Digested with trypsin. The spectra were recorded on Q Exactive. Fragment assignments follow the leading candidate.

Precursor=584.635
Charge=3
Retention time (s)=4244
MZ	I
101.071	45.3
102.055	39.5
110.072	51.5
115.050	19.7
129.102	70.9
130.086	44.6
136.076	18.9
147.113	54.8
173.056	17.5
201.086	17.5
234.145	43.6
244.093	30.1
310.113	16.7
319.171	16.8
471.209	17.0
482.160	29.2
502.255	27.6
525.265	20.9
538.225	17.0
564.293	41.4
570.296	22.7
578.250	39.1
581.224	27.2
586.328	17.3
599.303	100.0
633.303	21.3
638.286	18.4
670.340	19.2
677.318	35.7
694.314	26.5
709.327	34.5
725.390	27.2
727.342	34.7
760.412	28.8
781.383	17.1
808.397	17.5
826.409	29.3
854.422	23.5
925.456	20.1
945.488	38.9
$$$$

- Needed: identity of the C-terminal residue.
  Lysine [K].

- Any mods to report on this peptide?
  Yes. What should be reported: carbamylation on the N-terminus and carbamidomethylation on C10.

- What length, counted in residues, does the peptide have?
  15 residues in total.

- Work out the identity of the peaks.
  Q immonium at 101.071, E immonium at 102.055, H immonium at 110.072, y1-H2O at 129.102, y1-NH3 at 130.086, y1 at 147.113, b1 at 173.056, y2 at 234.145, int GDH at 310.113, b4 at 482.160, b5 at 581.224, y10++ at 586.328, b6 at 694.314, y6 at 760.412, y8 at 945.488

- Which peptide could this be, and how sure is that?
  [Carbamyl]-EGDHVIIGQC[Carbamidomethyl]RPLSK (high)